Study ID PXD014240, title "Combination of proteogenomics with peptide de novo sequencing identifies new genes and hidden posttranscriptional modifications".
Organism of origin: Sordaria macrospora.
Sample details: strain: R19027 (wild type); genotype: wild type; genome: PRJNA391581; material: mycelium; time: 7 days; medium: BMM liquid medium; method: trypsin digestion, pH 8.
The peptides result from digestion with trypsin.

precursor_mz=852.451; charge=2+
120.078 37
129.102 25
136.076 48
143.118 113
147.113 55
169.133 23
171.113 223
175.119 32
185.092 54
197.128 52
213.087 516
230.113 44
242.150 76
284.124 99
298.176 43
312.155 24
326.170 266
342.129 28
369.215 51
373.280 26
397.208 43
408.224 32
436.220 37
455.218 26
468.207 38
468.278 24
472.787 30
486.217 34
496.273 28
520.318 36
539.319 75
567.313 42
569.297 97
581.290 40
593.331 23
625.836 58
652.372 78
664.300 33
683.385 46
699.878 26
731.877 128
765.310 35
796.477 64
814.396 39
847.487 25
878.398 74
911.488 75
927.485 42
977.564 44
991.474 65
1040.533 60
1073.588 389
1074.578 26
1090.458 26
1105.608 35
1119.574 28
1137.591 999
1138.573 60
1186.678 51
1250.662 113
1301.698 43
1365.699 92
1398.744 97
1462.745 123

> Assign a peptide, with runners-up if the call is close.
  GLAPDLPEDLYM[Oxidation]LIK 0.99

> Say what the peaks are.
129.10 (y1-H2O), 136.08 (imm Y), 143.12 (a2), 147.11 (y1), 171.11 (b2), 185.09 (int. PD-CO), 213.09 (int. PD), 242.15 (b3), 284.12 (int. APD), 326.17 (int. PDL), 342.13 (int. PED), 373.28 (y3), 397.21 (int. LAPD), 436.22 (b5-H2O), 520.32 (y4), 539.32 (a6), 567.31 (b6), 569.30 (y9(2+)), 625.84 (y10(2+)), 683.39 (y5), 699.88 (y12-CH4SO(2+)), 731.88 (y12(2+)), 765.31 (int. PEDLYM[Oxidation]), 847.49 (y7-CH4SO), 911.49 (y7), 1040.53 (y8), 1073.59 (y9-CH4SO), 1119.57 (y9-H2O), 1137.59 (y9), 1186.68 (y10-CH4SO), 1250.66 (y10), 1301.70 (y11-CH4SO), 1365.70 (y11), 1398.74 (y12-CH4SO), 1462.75 (y12)

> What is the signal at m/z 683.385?
m/z 683.385 = y5; the last 5 residues (YMLIK), charge 1+.

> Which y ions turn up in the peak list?
y1, y3, y4, y5, y7, y8, y9, y10, y11 and y12.

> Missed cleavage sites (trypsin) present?
Missed cleavages: none.